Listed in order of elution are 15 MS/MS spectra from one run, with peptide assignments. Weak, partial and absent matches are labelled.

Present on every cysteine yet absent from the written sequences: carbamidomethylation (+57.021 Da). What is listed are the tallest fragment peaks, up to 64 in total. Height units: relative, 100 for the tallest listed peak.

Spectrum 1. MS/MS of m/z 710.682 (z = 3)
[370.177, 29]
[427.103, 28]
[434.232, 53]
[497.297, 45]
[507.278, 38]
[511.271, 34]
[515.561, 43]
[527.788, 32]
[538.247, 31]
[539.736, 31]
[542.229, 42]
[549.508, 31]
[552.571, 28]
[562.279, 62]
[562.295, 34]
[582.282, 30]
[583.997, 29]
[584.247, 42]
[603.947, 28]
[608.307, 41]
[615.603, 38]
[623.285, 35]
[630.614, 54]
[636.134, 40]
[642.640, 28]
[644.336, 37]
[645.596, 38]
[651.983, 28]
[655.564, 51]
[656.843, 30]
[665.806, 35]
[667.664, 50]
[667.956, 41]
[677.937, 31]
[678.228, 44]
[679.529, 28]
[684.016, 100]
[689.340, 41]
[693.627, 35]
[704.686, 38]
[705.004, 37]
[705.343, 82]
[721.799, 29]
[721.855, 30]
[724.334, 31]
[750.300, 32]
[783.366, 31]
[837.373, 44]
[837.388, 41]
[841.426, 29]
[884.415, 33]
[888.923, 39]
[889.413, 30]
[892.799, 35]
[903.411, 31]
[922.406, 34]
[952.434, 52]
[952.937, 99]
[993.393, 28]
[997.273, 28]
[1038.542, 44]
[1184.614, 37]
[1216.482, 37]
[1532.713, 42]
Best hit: LLQDKDQLT[Dehydrated]QQM[Oxidation]QQGTTR [0.30]
Ion assignments: 434.23: y4 | 538.25: y9-18(2+) | 562.30: y5 | 704.69: parent-18(3+) | 705.00: parent-17(3+) | 705.34: parent-17(3+) M+1 | 837.39: y7 | 841.43: b7 | 952.43: y16(2+) | 952.94: y16(2+) M+1 | 1532.71: y13

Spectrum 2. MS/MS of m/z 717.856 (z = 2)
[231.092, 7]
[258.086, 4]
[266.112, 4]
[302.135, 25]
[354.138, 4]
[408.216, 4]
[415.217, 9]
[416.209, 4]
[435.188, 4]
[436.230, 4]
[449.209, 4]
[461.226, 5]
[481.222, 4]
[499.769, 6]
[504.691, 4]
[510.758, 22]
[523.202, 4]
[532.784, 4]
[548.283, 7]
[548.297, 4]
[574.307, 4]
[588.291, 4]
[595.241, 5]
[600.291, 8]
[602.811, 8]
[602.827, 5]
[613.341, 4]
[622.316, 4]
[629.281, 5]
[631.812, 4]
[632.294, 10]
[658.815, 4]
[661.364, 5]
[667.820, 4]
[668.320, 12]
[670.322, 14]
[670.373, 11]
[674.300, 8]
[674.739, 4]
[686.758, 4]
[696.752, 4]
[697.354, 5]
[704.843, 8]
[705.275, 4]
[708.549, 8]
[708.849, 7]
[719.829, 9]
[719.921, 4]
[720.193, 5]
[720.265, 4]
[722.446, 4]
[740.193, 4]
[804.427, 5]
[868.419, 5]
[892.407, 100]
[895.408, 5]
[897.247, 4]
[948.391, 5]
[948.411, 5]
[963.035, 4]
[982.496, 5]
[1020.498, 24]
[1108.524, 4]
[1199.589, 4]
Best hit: TEALKPYSSEGPR [0.75]
Ion assignments: 231.09: b2 | 302.14: b3 | 415.22: b4 | 435.19: int PYSS | 510.76: y9(2+) | 602.83: y11(2+) | 632.29: y6 | 658.82: y12-17(2+) | 708.85: parent-18(2+) | 892.41: y8 | 1020.50: y9

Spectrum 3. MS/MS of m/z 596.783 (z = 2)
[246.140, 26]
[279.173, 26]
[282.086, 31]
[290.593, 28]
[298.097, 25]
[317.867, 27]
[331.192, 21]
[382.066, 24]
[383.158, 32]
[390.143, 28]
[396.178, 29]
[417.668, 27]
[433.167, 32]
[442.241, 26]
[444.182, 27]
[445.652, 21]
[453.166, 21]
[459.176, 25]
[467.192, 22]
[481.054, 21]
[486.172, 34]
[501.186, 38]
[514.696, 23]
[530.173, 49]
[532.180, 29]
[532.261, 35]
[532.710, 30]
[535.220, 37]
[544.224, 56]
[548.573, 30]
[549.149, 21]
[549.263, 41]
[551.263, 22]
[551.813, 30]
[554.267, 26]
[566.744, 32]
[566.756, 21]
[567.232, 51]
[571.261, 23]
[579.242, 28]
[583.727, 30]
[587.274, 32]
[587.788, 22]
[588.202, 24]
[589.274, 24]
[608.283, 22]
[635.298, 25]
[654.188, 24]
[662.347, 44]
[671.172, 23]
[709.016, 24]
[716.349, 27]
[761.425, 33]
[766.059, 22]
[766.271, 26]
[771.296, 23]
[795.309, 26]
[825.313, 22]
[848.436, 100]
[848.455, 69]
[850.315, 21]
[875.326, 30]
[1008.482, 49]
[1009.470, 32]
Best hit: SPCSVLSPMSK [0.90]
Share of listed intensity explained: 13% | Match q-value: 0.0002 | Residues whose order the peaks leave open: S1-P2, S7-K11
Ion assignments: 549.26: y5 | 587.79: parent-18(2+) | 662.35: y6 | 761.43: y7 | 848.46: y8 | 1008.48: y9

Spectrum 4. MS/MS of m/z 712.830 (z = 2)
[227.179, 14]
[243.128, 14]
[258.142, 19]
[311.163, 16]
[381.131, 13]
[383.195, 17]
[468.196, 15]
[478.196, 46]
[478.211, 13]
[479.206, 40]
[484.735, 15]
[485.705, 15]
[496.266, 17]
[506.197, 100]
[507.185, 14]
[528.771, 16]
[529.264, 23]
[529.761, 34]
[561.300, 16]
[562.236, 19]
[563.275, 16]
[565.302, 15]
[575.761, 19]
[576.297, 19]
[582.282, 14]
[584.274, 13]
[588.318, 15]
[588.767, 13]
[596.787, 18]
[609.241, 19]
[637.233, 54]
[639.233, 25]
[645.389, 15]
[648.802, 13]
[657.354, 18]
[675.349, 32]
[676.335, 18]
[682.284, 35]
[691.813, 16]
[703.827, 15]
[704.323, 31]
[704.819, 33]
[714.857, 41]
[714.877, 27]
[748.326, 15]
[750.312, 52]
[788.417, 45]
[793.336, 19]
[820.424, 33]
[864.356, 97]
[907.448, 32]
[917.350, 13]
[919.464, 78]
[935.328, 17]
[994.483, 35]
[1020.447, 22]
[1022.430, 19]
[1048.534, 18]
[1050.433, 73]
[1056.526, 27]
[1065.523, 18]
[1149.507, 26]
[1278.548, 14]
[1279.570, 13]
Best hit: [Glu->pyro-Glu]-EQEHMINWVEK [0.45]
Ion assignments: 258.14: y2-18 | 506.20: b4 | 528.77: y8(2+) | 561.30: y4 | 584.27: y9-18(2+) | 609.24: a5 | 637.23: b5 | 648.80: y10-17(2+) | 675.35: y5 | 703.83: parent-18(2+) | 704.32: parent-17(2+) | 704.82: parent-17(2+) M+1 | 750.31: b6 | 788.42: y6 | 864.36: b7 | 919.46: y7 | 1050.43: b8 | 1056.53: y8 | 1149.51: b9 | 1278.55: b10

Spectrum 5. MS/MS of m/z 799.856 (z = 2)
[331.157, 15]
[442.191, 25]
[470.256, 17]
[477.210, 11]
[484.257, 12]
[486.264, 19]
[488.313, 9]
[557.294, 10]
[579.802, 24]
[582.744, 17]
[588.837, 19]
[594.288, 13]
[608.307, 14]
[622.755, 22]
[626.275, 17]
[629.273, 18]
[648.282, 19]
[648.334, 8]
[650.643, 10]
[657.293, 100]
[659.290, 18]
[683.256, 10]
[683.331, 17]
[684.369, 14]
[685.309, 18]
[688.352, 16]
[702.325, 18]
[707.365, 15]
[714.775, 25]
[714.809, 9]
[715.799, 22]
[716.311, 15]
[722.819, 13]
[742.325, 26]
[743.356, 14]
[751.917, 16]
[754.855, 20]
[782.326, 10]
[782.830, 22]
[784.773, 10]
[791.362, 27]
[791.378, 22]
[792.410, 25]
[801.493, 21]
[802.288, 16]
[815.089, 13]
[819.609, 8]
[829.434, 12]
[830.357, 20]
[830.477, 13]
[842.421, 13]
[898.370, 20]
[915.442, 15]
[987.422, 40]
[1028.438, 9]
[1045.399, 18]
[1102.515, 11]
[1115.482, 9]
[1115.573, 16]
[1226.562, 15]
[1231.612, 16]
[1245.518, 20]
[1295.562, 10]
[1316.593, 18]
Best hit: GLDPTQEDCVATHR [0.90]
Share of listed intensity explained: 22% | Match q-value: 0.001 | Residues whose order the peaks leave open: G1-L2, P4-T5, E7-D8, C9-V10, A11-R14
Ion assignments: 442.19: int DPTQ | 484.26: y4 | 594.29: b6-18 | 648.28: y11-18(2+) | 657.29: y11(2+) | 714.81: y12(2+) | 743.36: y6 | 987.42: y8 | 1115.48: y9 | 1295.56: y11-18

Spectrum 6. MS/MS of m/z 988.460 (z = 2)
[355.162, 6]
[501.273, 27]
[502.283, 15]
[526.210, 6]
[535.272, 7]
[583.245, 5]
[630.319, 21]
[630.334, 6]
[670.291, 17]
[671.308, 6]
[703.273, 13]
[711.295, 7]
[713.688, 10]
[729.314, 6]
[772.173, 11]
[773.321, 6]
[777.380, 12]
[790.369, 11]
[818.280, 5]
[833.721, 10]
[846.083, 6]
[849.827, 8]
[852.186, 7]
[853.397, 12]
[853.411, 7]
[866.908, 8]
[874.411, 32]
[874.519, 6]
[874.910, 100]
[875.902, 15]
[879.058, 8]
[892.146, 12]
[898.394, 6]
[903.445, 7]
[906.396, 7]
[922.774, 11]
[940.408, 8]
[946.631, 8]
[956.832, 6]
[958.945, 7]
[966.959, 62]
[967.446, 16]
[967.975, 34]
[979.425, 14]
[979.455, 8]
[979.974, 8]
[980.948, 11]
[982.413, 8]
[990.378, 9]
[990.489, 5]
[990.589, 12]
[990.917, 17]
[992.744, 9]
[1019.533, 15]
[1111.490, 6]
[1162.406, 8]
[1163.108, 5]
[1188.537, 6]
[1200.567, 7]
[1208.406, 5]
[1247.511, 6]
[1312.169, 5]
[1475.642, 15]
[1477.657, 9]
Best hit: VEPADASGTEK[Carbamyl]AFEPATGR [0.35]
Ion assignments: 501.27: y5 | 630.32: y6 | 670.29: b7 | 729.31: b14-18(2+) | 777.38: y7 | 790.37: y15(2+) | 874.41: y17(2+) | 979.46: parent-18(2+) | 979.97: parent-17(2+) | 1019.53: y9 | 1111.49: b11-17 | 1475.64: b14

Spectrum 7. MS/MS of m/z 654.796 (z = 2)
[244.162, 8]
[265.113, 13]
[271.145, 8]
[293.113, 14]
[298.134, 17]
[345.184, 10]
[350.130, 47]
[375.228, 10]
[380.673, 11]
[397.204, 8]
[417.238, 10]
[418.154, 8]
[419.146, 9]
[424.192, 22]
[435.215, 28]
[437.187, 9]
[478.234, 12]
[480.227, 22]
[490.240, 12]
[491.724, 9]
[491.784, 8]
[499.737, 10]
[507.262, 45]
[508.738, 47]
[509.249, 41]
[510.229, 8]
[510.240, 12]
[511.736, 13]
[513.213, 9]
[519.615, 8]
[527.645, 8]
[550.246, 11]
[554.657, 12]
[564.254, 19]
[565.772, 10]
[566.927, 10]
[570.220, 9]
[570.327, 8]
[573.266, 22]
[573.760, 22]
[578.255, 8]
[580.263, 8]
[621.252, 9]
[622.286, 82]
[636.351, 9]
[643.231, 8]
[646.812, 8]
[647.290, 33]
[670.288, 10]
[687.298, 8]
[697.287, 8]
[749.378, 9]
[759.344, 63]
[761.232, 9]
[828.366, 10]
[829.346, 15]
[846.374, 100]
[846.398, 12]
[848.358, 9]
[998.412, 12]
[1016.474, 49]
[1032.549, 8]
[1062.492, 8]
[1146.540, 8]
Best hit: YEGISHDFQGR [0.99]
Share of listed intensity explained: 52% | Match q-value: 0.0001 | Residues whose order the peaks leave open: F8-R11
Ion assignments: 265.11: a2 | 293.11: b2 | 350.13: b3 | 480.23: y8(2+) | 490.24: y4-17 | 499.74: y9-18(2+) | 507.26: y4 | 508.74: y9(2+) | 550.25: b5 | 564.25: y10-18(2+) | 573.27: y10(2+) | 622.29: y5 | 687.30: b6 | 759.34: y6 | 828.37: y7-18 | 829.35: y7-17 | 846.37: y7 | 1016.47: y9

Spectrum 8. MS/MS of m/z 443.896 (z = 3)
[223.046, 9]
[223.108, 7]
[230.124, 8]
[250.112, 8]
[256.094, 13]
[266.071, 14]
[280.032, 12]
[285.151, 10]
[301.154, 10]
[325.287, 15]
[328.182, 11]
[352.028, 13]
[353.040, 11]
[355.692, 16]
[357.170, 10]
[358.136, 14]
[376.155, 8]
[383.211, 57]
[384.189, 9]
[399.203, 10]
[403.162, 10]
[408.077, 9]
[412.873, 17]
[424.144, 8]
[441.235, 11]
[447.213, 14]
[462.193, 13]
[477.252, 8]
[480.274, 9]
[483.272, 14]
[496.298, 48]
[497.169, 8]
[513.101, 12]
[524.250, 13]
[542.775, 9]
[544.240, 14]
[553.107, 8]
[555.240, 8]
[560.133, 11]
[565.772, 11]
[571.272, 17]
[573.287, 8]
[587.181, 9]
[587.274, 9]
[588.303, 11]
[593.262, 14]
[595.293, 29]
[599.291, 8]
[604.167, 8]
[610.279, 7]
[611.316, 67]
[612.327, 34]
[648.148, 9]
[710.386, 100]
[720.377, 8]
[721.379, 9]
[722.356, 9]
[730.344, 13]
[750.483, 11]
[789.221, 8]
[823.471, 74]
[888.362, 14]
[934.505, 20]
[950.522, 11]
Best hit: NYTQLVDLHAR [0.99]
Share of listed intensity explained: 40% | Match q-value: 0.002 | Residues whose order the peaks leave open: N1-Q4, A10-R11
Ion assignments: 250.11: a2 | 328.18: int LVD | 355.69: y6(2+) | 383.21: y3 | 496.30: y4 | 542.78: b9(2+) | 611.32: y5 | 710.39: y6 | 823.47: y7 | 934.51: y8-17

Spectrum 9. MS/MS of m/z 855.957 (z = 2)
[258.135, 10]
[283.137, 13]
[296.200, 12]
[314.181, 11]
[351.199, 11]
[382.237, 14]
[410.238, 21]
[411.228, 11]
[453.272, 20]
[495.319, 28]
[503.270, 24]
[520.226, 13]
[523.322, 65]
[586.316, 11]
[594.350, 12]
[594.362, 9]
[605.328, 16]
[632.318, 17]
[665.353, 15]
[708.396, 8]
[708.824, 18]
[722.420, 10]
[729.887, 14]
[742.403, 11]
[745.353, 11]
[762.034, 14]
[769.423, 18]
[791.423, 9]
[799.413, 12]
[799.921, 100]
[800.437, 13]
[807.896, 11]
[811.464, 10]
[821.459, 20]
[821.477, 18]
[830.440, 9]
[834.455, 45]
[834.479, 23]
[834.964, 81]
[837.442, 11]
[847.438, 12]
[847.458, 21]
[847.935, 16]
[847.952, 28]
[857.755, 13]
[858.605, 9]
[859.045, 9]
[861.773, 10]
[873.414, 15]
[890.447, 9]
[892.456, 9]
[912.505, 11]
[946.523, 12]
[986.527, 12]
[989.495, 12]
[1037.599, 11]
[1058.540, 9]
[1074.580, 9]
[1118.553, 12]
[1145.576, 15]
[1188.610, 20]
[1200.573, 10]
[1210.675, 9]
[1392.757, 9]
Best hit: IPQAIAQVSK[Carbamyl]EAGVEK [0.35]
Ion assignments: 410.24: b4 | 503.27: y5 | 523.32: b5 | 594.36: b6 | 632.32: y6 | 722.42: b7 | 742.40: y14-17(2+) | 799.41: y15(2+) | 821.48: b8 | 847.46: parent-17(2+) | 847.95: parent-17(2+) M+1 | 873.41: y8-17 | 890.45: y8 | 1188.61: y11

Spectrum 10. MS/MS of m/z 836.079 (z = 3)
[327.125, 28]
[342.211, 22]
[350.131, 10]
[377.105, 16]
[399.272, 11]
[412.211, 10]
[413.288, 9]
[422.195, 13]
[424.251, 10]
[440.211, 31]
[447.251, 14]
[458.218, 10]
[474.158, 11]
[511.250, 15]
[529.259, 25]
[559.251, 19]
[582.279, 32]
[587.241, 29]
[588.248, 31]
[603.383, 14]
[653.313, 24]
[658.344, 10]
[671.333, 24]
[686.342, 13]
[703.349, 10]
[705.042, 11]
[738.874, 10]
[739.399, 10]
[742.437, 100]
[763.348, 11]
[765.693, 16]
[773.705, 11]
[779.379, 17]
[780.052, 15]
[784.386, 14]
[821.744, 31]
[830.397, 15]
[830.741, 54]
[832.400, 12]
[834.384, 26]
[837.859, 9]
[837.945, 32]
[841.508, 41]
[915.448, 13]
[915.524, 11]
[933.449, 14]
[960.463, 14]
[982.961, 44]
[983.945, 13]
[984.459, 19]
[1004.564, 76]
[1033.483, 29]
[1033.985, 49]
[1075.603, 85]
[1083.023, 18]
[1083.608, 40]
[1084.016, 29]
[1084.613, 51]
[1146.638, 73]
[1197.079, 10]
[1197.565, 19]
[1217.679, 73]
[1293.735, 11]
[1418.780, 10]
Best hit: IGK[Carbamyl]VTSEELHYFVQNHFTSAR [0.40]
Ion assignments: 342.21: b3 | 424.25: b4-17 | 779.38: y19(3+) | 832.40: y7 | 960.46: y8 | 982.96: y16(2+) | 1033.48: y17(2+) | 1033.99: y17(2+) M+1 | 1083.02: y18(2+) | 1197.08: y20(2+)

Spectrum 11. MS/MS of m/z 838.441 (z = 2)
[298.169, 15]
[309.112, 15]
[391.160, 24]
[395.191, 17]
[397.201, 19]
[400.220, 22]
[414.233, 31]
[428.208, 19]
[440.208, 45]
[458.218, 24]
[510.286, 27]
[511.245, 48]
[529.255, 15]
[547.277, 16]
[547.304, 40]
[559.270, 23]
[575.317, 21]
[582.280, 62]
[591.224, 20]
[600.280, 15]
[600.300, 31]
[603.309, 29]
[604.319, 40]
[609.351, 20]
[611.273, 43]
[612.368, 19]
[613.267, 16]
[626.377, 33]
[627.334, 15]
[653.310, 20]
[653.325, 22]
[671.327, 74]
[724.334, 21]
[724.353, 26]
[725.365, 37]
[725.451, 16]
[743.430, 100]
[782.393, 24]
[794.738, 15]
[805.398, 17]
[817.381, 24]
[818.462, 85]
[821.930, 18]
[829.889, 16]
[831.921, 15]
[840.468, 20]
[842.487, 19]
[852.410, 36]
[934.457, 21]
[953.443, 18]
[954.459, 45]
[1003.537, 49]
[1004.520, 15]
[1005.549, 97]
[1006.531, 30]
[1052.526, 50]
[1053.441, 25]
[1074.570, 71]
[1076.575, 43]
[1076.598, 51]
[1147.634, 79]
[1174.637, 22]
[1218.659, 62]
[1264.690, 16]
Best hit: EQSLAAAYVPVVVN[Deamidated]SK [0.85]
Share of listed intensity explained: 39% | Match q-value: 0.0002 | Residues whose order the peaks leave open: E1-L4, P10-V11, V12-K16
Ion assignments: 440.21: b4-18 | 458.22: b4 | 510.29: int PVVVN[Deamidated] | 511.25: b5-18 | 529.26: b5 | 547.30: y5 | 582.28: b6-18 | 600.30: b6 | 653.33: b7-18 | 671.33: b7 | 743.43: y7 | 842.49: y8 | 1005.55: y9 | 1076.60: y10 | 1147.63: y11 | 1218.66: y12

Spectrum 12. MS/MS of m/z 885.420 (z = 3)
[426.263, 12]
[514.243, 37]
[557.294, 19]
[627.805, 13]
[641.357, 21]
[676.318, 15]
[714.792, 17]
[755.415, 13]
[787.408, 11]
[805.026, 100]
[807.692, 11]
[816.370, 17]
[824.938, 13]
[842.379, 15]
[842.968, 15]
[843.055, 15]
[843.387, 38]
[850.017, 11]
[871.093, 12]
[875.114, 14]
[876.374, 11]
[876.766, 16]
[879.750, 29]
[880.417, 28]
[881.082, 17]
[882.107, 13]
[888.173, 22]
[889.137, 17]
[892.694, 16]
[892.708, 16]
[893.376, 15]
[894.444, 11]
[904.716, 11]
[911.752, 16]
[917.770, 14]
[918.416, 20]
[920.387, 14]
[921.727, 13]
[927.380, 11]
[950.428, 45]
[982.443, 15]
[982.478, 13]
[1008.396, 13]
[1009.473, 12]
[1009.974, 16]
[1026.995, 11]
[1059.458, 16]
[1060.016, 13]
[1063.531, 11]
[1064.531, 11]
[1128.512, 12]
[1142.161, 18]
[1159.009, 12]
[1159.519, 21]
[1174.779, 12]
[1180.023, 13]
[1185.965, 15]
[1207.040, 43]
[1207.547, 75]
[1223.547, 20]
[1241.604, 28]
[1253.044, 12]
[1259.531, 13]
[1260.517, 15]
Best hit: KIPSITDPNFINNCLDAHNEWR [0.40]
Ion assignments: 426.26: b4 | 557.29: b10(2+) | 714.79: y11(2+) | 755.42: b7 | 805.03: y20(3+) | 879.75: parent-17(3+) | 893.38: y14-17(2+) | 927.38: y7 | 950.43: y15(2+) | 1207.04: y20(2+) | 1207.55: y20(2+) M+1

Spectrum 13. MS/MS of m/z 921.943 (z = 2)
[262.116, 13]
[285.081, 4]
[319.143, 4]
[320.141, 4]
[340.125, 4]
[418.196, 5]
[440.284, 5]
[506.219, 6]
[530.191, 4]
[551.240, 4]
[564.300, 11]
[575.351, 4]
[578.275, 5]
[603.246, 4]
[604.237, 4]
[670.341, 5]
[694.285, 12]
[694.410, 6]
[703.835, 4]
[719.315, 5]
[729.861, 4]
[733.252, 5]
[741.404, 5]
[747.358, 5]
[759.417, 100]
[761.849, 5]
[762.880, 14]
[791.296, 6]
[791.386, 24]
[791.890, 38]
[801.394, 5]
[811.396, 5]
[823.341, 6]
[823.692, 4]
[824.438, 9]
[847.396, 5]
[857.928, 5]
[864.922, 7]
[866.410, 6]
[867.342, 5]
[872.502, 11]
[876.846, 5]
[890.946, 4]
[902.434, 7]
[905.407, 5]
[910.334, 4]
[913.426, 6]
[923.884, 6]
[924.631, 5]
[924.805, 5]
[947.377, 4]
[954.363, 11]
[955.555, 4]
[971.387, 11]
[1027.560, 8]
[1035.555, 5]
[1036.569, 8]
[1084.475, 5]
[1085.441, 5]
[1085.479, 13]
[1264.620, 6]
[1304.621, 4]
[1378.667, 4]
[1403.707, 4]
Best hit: NFGPYDNYIPVSELSK [0.99]
Share of listed intensity explained: 54% | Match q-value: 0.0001 | Residues whose order the peaks leave open: P4-Y5, P10-K16
Ion assignments: 262.12: b2 | 319.14: b3 | 506.22: int DNYI | 694.29: b6 | 741.40: y7-18 | 759.42: y7 | 762.88: y13(2+) | 791.30: b7-17 | 791.39: y14(2+) | 791.89: y14(2+) M+1 | 864.92: y15(2+) | 872.50: y8 | 913.43: parent-17(2+) | 954.36: b8-17 | 971.39: b8 | 1035.56: y9 | 1084.48: b9 | 1264.62: y11

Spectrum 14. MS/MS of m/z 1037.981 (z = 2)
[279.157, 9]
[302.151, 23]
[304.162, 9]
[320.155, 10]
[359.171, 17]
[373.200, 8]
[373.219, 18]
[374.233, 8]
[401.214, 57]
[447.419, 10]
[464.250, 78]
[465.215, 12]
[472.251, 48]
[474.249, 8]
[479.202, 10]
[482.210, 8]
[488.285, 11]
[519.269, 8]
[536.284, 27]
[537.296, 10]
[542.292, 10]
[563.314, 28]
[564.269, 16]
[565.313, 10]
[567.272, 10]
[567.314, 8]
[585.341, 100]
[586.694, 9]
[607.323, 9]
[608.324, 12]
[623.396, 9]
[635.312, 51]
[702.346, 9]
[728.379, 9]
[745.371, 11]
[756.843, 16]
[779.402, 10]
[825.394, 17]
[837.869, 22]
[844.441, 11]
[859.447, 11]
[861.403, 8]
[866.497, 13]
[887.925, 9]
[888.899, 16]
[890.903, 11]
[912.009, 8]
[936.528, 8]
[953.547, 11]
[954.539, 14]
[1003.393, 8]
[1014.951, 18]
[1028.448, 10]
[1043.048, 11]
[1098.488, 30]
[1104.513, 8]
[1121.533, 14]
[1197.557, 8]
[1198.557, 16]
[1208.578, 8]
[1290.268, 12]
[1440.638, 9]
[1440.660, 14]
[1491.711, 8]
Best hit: GLMVYAN[Deamidated]QVASDMMVSVMK [0.65]; or GLMVYANQ[Deamidated]VASDMMVSVMK [0.20]
Ion assignments, assuming the first: 302.15: b3 | 401.21: b4 | 464.25: y4 | 536.28: a5 | 563.31: y5 | 564.27: b5 | 607.32: a6 | 635.31: b6 | 825.39: y7 | 837.87: y15(2+) | 1098.49: y10 | 1197.56: y11 | 1440.66: y13

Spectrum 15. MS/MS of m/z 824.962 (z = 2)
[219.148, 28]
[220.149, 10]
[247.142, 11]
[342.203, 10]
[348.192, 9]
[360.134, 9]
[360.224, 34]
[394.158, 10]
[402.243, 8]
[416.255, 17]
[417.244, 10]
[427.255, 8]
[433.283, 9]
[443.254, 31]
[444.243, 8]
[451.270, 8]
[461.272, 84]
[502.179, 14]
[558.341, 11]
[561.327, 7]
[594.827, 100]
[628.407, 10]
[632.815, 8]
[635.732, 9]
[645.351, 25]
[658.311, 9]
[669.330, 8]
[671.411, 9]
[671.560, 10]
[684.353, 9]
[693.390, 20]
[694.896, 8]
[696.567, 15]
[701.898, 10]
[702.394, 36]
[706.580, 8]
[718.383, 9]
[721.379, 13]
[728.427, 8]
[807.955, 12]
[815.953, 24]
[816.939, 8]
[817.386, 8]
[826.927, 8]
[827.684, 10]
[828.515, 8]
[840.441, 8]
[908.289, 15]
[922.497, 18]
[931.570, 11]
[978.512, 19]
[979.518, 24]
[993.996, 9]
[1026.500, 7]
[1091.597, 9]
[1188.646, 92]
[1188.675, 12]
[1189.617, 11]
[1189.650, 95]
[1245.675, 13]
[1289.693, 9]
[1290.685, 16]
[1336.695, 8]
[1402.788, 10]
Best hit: FVLTPLGSLSWTTVK [0.99]
Share of listed intensity explained: 55% | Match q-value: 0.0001 | Residues whose order the peaks leave open: F1-V2, S8-L9, S10-K15
Ion assignments: 219.15: a2 | 220.15: a2 M+1 | 247.14: b2 | 360.22: b3 | 443.25: b4-18 | 461.27: b4 | 594.83: y11(2+) | 645.35: y12(2+) | 671.41: b6 | 701.90: y13(2+) | 721.38: y6 | 728.43: b7 | 815.95: parent-18(2+) | 978.51: y9 | 1091.60: y10 | 1188.65: y11 | 1189.65: y11 M+1 | 1289.69: y12 | 1402.79: y13

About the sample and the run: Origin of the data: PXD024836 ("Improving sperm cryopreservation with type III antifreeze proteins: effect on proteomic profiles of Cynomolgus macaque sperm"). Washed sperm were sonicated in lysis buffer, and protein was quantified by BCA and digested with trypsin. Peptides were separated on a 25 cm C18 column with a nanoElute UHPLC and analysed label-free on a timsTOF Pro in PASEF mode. The sample: organism: Macaca fascicularis; material: sperm. Protein digestion was performed with trypsin. Spectrometer: timsTOF Pro.